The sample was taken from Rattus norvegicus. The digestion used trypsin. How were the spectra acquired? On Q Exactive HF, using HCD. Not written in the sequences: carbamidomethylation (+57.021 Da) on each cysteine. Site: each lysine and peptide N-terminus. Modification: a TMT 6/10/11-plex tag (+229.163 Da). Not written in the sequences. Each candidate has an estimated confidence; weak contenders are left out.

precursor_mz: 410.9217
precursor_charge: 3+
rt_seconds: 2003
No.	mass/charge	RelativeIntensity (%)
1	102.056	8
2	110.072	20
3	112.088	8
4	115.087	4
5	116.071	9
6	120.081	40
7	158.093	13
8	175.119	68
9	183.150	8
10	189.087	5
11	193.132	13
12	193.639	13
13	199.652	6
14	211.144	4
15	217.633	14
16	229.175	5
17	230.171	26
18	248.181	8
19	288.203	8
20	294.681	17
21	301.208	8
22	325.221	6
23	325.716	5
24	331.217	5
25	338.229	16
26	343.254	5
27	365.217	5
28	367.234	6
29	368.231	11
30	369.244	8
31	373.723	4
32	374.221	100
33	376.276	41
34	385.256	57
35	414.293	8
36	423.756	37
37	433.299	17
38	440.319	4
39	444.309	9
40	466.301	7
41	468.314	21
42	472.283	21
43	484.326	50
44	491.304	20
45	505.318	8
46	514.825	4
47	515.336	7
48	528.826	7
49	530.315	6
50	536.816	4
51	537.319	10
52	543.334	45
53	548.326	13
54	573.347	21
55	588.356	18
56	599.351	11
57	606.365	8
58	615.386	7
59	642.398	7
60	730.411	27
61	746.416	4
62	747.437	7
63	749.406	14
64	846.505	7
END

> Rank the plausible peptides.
{"RVFDVPIR": "almost certain"}

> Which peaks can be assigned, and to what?
imm R-NH3	112.088
imm F	120.081
y1-NH3+	158.093
y1+	175.119
internal-PI-CO	183.150
y3++	193.132
b1++	193.639
internal-PI	211.144
tag ion	230.171
y2+	288.203
b4-H2O++	365.217
y3-NH3+	368.231
b4++	374.221
y3+	385.256
b5++	423.756
b2-NH3+	468.314
b6++	472.283
y4+	484.326
b7++	528.826
y5+	599.351
b3-NH3+	615.386
b4-NH3+	730.411
y6+	746.416
b4+	747.437
b5+	846.505

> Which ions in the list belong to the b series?
b1, b4, b5, b6 and b7.

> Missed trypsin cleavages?
1 (after R1).

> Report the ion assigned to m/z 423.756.
Identity of m/z 423.756: b5++ - the first 5 residues (RVFDV), charge 2+.